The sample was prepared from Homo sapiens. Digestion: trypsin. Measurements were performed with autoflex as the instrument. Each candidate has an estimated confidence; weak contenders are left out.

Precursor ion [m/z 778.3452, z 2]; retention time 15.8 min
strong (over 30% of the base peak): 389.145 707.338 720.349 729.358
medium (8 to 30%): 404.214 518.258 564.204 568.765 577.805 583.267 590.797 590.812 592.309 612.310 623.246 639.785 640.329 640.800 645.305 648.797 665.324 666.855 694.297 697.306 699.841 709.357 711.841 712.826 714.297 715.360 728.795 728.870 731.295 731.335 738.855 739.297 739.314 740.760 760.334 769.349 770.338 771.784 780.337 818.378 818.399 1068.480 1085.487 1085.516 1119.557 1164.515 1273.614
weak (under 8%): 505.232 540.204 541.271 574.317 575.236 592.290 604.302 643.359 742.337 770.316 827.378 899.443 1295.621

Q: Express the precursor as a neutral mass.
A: 1554.676 Da, i.e. (m/z − 1.00728) × 2.

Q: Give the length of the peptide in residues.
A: Its length is 13 residues.

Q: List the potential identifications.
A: MEQVSSRPTS[Phospho]PEK (strong); MEQVSSRPT[Phospho]SPEK (very weak)
Too few site-determining ions to place the modification firmly.

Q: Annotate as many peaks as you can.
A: 729.358 precursor-H3PO4++; 389.145 b3; 818.378 b7; 769.349 precursor-H2O++; 639.785 y11-NH3++; 1085.516 b10-H3PO4; 1068.480 y9; 712.826 y12++; 623.246 y5-H2O; 640.329 y6-H3PO4; 540.204 y4; 1295.621 y11

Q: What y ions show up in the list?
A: y4, y9, y11 and y12.

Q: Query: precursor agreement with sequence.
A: Theoretical m/z 778.3447; mass error +0.6 ppm.

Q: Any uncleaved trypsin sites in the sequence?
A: None were missed.

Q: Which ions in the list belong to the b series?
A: b3 and b7.